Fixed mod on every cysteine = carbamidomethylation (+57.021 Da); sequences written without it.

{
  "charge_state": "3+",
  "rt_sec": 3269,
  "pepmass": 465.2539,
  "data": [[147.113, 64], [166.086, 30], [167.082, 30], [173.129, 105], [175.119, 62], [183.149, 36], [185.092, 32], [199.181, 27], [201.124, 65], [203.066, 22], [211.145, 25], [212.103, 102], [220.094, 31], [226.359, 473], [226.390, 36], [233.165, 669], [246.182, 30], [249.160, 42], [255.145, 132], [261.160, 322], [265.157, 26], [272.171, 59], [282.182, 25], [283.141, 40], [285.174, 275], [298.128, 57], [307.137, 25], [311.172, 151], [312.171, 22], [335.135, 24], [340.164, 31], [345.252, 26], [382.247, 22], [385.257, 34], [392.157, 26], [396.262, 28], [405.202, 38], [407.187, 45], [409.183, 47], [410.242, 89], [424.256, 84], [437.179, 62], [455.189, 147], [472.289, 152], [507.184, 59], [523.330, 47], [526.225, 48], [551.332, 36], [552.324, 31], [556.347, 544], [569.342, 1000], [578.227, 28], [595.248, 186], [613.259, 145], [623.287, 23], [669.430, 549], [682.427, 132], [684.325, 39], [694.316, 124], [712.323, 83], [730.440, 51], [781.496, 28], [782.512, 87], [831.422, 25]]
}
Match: PGGAGDASVLPSLPR (very strong, 99%)
PTMs: none; Formula: C60H100N18O20; Precursor error: +2.7 ppm; Intensity explained: 45%; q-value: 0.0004; Species: Homo sapiens; Neutral mass: 1392.740 Da; Specificity: one end was not made by the enzyme; Order taken from the database: P1-G3
Matched peaks:
175.119: y1 +R
272.171: y2 +P
385.257: y3 +L
472.289: y4 +S
569.342: y5 +P
285.174: y5++
682.427: y6 +L
781.496: y7 +V
212.103: b3 +PGG
283.141: b4 +A
340.164: b5 +G
455.189: b6 +D
526.225: b7 +A
613.259: b8 +S
712.323: b9 +V
255.145: y2-NH3
551.332: y5-H2O
382.247: y7-H2O++
437.179: b6-H2O
595.248: b8-H2O
694.316: b9-H2O
167.082: int PS-H2O
173.129: int SL-CO
183.149: int LP-CO
185.092: int PS
201.124: int SL
211.145: int LP

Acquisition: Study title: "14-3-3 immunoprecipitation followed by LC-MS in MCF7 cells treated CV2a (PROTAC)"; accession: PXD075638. Source species: Homo sapiens. Sample conditions: strain: MCF7; material: cells; extract: pan-14-3-3 immunoprecipitation. The peptides come from proteins digested with trypsin. Data were collected with HCD fragmentation on Orbitrap Exploris 480.